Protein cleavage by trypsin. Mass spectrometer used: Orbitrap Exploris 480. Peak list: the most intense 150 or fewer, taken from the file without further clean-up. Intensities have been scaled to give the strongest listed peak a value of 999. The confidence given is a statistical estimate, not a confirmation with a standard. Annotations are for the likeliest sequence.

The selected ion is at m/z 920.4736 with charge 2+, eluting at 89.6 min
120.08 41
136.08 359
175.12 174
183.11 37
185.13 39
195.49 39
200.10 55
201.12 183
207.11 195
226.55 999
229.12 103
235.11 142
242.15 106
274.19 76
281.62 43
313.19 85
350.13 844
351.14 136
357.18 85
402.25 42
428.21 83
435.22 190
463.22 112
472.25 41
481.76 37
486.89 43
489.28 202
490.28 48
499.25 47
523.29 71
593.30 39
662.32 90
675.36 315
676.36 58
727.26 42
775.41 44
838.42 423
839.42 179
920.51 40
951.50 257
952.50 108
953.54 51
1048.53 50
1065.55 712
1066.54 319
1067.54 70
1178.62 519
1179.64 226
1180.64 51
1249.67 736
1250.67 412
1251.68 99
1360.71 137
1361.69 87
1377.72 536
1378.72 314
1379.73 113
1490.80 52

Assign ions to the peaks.
136.08 [immonium Y], 175.12 [y1], 185.13 [int AL], 200.10 [int QA], 201.12 [int DI-28], 207.11 [a2], 229.12 [int DI], 235.11 [b2], 242.15 [int IQ], 274.19 [y2], 313.19 [int IQA], 350.13 [b3], 351.14 [b3 M+1], 357.18 [int DIQ], 402.25 [y3], 428.21 [int ADIQ], 435.22 [a4], 463.22 [b4], 472.25 [y4-17], 489.28 [y4], 490.28 [y4 M+1], 662.32 [b6], 675.36 [y5], 676.36 [y5 M+1], 775.41 [b7], 838.42 [y6], 839.42 [y6 M+1], 951.50 [y7], 952.50 [y7 M+1], 1048.53 [y8-17], 1065.55 [y8], 1066.54 [y8 M+1], 1067.54 [y8 M+2], 1178.62 [y9], 1249.67 [y10], 1250.67 [y10 M+1], 1251.68 [y10 M+2], 1360.71 [y11-17], 1377.72 [y11], 1378.72 [y11 M+1], 1379.73 [y11 M+2], 1490.80 [y12]

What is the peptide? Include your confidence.
* YADIQALNLYWSQVR	very high

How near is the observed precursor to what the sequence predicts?
From the calculated m/z, 920.4730, an error of +0.6 ppm follows.

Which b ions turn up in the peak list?
b2, b3, b4, b6 and b7.

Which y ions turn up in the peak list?
y1, y2, y3, y4, y5, y6, y7, y8, y9, y10, y11 and y12.